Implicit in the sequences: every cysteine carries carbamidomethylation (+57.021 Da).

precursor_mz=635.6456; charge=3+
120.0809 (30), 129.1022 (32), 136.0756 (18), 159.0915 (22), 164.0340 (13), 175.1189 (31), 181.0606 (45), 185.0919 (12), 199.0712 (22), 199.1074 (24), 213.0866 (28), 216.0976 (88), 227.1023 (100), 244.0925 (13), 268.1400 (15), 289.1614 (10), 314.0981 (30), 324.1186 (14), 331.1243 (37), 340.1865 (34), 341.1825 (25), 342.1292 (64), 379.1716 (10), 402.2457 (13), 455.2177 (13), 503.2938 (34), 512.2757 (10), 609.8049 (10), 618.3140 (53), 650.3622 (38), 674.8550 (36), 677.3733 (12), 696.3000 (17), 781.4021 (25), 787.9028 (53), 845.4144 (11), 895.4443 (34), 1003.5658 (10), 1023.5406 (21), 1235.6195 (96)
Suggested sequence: SQDPELPDKNMFTINR 99%
PTMs: none
Elemental formula: C81H129N23O28S
Theoretical neutral mass: 1903.9098 Da
Mass error: +2.7 ppm
Taxon: Homo sapiens
Residues the ladder does not order: S1-Q2, P4-E5, P7-D8
Fragment matches: 175.1189: y(1), 289.1614: y(2), 402.2457: y(3), 503.2938: y(4), 650.3622: y(5), 781.4021: y(6), 895.4443: y(7), 1023.5406: y(8), 512.2757: y(8)²⁺, 1235.6195: y(10), 618.3140: y(10)²⁺, 674.8550: y(11)²⁺, 787.9028: y(13)²⁺, 845.4144: y(14)²⁺, 216.0976: b(2), 331.1243: b(3), 609.8049: y(10)-NH3²⁺, 199.0712: b(2)-NH3, 314.0981: b(3)-NH3, 185.0919: internal DP-CO, 199.1074: internal PE-CO, 213.0866: internal DP, 227.1023: internal PE, 244.0925: internal QD, 324.1186: internal DPE-H2O, 340.1865: internal PEL, 341.1825: internal PDK, 342.1292: internal DPE, 120.0809: imm(F)

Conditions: Sample: Homo sapiens. Experimental condition: material: urine; clinical group: healthy; extract: protein fraction (ultrafiltration retentate, digested); fraction: fraction 6; method: LC-MS/MS, Q Exactive. Ion dissociation was performed by HCD.